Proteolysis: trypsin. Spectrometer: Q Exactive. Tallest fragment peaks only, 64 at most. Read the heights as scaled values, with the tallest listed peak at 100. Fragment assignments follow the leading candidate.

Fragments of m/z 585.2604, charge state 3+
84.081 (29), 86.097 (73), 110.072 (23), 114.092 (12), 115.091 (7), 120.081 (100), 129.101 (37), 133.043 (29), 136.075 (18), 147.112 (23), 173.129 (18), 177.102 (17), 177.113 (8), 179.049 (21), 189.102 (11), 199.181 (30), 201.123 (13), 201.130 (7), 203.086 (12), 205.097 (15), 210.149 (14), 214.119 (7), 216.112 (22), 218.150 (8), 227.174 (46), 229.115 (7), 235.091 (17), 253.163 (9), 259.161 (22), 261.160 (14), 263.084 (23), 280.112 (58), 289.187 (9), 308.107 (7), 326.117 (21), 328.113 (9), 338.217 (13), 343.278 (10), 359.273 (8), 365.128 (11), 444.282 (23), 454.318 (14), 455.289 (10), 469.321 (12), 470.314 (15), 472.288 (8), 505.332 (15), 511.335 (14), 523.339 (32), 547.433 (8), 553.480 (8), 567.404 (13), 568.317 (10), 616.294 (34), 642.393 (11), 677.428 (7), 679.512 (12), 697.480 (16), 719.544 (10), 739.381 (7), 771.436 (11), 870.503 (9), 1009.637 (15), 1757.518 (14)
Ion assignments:
147.112 → y(1) +K
218.150 → y(2) +A
289.187 → y(3) +A
616.294 → y(6) +PDD
308.107 → b(2) +C[Carbamidomethyl]F
365.128 → b(3) +G
129.101 → y(1)-H2O
201.123 → y(2)-NH3
133.043 → a(1)
280.112 → a(2)
328.113 → int. PDD
84.081 → Imm-K-NH3
110.072 → Imm-H
120.081 → Imm-F
Candidate sequences:
* C[Carbamidomethyl]FGFVNFEHPDDAAK - 90%
Modifications: carbamidomethylation on C1 | Molecular formula: C79H108N20O24S | Mass error: +1.6 ppm | Matched intensity: 33% | Bond coverage: 6 of 14 | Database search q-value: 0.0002 | Source protein: Polyadenylate-binding protein (LOC112288089, A0A2K1JXS5) | Neutral mass: 1752.759 Da | Residues the ladder does not order: C1-F2, F4-H9, P10-D12